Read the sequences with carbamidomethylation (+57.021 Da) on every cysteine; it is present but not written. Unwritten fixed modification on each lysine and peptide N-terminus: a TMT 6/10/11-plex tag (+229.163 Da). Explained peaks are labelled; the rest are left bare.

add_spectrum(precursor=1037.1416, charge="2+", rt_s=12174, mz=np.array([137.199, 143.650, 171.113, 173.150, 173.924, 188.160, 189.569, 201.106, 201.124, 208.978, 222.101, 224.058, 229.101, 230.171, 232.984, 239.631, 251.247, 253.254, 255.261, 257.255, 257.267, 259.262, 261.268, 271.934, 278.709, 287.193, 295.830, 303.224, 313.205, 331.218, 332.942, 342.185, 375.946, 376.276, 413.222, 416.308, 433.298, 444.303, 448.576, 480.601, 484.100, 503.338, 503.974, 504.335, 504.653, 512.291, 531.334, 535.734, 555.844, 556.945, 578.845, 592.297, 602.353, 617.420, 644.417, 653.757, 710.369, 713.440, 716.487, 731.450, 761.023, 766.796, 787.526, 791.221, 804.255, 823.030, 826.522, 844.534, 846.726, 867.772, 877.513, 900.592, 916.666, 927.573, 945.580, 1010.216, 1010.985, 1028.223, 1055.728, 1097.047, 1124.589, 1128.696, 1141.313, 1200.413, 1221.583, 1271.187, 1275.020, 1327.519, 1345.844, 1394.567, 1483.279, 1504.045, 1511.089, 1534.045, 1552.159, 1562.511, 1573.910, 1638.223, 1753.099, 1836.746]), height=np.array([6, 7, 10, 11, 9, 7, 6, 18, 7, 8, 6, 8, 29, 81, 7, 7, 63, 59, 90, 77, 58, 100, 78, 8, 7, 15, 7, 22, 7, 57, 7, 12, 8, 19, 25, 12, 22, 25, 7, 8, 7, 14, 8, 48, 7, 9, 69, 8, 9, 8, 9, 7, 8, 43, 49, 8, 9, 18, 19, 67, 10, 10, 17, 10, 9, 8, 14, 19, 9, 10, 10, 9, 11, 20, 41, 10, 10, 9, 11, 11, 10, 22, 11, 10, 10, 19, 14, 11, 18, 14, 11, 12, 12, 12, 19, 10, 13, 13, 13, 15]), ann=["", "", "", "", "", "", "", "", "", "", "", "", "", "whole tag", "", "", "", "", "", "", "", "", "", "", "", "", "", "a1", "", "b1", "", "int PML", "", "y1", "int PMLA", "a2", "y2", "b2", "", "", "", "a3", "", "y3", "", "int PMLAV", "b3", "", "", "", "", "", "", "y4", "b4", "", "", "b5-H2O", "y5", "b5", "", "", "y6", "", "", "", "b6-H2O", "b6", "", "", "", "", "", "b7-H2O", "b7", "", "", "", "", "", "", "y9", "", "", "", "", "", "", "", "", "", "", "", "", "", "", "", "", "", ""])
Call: TISLSLTPMLAVIAGK - 99%
Mods: only the fixed ones; Formula: C89[13C]8H171N19[15N]2O25S; Calculated monoisotopic mass: 2072.2685 Da; Error: +0.1 ppm; Backbone bonds with an ion: 13 of 15; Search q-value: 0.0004; Observed mass: 2072.269 Da; Residues whose order the peaks leave open: P8-L10

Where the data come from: Species: Mytilus galloprovincialis. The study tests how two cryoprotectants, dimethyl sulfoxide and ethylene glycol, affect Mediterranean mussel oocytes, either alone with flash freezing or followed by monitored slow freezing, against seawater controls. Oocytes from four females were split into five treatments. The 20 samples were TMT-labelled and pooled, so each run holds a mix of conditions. Conditions of this sample: material: oocytes; multiplexed conditions: seawater control, DMSO 1.5 M, ethylene glycol 1.5 M, each cryoprotectant with flash freezing or monitored slow freezing; fraction: 8. The digesting enzyme was trypsin. The data come from LTQ Orbitrap Elite.